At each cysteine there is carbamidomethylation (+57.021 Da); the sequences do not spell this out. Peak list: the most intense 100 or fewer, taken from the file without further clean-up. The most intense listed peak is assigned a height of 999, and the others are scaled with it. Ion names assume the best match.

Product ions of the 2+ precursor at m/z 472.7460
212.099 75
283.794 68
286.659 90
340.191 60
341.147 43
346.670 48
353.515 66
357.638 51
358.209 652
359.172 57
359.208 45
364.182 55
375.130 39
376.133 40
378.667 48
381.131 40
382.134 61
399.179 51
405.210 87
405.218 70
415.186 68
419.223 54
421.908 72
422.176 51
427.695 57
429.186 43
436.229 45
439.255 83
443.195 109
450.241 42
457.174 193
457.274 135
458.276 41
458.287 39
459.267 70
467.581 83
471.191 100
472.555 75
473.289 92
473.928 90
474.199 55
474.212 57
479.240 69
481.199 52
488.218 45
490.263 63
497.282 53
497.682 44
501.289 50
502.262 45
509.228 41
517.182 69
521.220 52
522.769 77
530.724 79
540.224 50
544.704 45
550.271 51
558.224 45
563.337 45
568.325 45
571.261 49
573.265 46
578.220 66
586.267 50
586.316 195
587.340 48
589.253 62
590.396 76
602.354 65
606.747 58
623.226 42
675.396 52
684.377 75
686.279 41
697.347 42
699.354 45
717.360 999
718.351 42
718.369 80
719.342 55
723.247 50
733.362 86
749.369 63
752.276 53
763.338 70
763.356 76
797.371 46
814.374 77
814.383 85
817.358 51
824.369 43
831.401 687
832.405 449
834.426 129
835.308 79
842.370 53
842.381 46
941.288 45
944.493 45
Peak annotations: 358.209 y3 | 457.274 y4 | 586.316 y5 | 717.360 y6 | 831.401 y7 | 359.172 b3 | 488.218 b4 | 699.354 y6-H2O | 814.374 y7-NH3 | 375.130 internal NME | 474.199 internal NMEV | 458.276 y4 isotope | 718.369 y6 isotope | 832.405 y7 isotope
Putative peptide: INMEVPNK
How sure: firm
Mods: none; Elemental formula: C40H69N11O13S; Calculated mass: 943.4797 Da; Intensity explained: 40%; Source protein: VWFA domain-containing protein (NEF87_002797, A0ABY6HUH9); Location: 303-310; Organism: Candidatus Lokiarchaeum; Stretches of unproven order: P6-K8

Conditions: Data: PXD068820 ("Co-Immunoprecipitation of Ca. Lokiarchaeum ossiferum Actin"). Sample organism: Candidatus Lokiarchaeum ossiferum. The sample: material: formaldehyde-crosslinked cell lysate; treatment: anti-Lokiactin antibody pull-down; extract: immunoprecipitation, on-bead digest. Digest: trypsin. Which instrument? timsTOF HT.